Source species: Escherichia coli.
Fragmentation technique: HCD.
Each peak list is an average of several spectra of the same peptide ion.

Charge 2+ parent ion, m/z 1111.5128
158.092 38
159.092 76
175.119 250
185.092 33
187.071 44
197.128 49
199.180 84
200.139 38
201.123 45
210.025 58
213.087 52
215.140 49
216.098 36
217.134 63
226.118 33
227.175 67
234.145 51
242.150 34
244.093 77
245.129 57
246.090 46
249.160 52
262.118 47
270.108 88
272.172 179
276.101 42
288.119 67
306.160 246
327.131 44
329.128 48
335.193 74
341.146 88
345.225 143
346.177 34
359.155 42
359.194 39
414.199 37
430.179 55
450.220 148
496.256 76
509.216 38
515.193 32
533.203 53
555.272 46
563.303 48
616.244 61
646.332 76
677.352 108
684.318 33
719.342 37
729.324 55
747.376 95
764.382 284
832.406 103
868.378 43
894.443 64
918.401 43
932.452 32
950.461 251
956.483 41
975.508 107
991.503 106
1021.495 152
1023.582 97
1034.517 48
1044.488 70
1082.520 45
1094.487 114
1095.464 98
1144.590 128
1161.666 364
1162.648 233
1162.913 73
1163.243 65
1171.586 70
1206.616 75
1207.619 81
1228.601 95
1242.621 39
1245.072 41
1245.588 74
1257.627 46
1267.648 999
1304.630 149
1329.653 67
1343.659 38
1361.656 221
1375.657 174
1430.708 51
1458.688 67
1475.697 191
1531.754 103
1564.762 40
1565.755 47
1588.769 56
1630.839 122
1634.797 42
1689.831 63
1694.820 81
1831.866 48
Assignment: GETAM(carb)TINGPWAWSNIDTSK
ID confidence: almost certain, 99%
Not ruled out: none in contention
Modified residues: carbamylation on M5
Formula: C96H144N26O33S
Backbone bonds with an ion: 16 of 19
Stretches of unproven order: G1-E2, P10-W11, S19-K20
Explained peaks: {"imm W": 159.092, "b2": 187.071, "y2": 234.145, "b3-H2O": 270.108, "b3": 288.119, "y3": 335.193, "b4-H2O": 341.146, "b4": 359.155, "y4": 450.220, "b5-H2O": 515.193, "b5": 533.203, "y5": 563.303, "b6-H2O": 616.244, "y6": 677.352, "b7-H2O": 729.324, "y7": 764.382, "b9": 918.401, "y16²⁺": 932.452, "y8": 950.461, "y9": 1021.495, "y11": 1304.630, "y12-H2O": 1343.659, "y12": 1361.656, "y13": 1475.697, "y14": 1588.769, "y15": 1689.831}